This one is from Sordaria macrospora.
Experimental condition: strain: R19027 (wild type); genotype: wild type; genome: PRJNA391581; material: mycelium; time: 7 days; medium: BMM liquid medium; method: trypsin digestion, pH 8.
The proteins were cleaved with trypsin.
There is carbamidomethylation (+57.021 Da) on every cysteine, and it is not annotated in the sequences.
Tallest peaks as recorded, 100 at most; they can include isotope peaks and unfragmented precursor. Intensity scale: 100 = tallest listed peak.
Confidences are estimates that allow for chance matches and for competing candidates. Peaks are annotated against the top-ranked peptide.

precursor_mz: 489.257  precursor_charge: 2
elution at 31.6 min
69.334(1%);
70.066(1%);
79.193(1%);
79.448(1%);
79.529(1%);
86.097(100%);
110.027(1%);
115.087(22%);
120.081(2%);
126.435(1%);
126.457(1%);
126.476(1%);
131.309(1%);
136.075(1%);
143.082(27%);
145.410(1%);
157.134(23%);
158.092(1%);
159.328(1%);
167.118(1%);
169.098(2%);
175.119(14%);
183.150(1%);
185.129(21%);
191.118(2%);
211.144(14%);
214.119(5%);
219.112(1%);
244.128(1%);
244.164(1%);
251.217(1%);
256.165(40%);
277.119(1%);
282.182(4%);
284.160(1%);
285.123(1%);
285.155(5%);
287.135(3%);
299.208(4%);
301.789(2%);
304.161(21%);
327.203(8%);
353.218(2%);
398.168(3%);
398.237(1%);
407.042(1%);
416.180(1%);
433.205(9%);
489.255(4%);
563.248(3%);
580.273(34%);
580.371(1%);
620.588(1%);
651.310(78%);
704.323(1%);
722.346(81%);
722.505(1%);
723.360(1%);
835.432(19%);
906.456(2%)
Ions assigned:
175.119: y1
304.161: y2
433.205: y3
580.273: y4
651.310: y5
722.346: y6
835.432: y7
143.082: b2
256.165: b3
327.203: b4
398.237: b5
158.092: y1-NH3
287.135: y2-NH3
416.180: y3-NH3
563.248: y4-NH3
115.087: a2
299.208: a4
489.255: p++
157.134: int(AL-CO)
185.129: int(AL)
191.118: int(AF-CO)
219.112: int(AF)
277.119: int(FE)
86.097: Imm-L/I
120.081: Imm-F
Putative peptide: AALAAFEER
Posterior probability: 0.99
Runners-up: none found
PTMs: none; Calculated monoisotopic mass: 976.4978 Da; Backbone bonds with an ion: 7 of 8; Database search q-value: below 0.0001; Species: Sordaria macrospora; Neutral mass: 976.499 Da; Residues the ladder does not order: none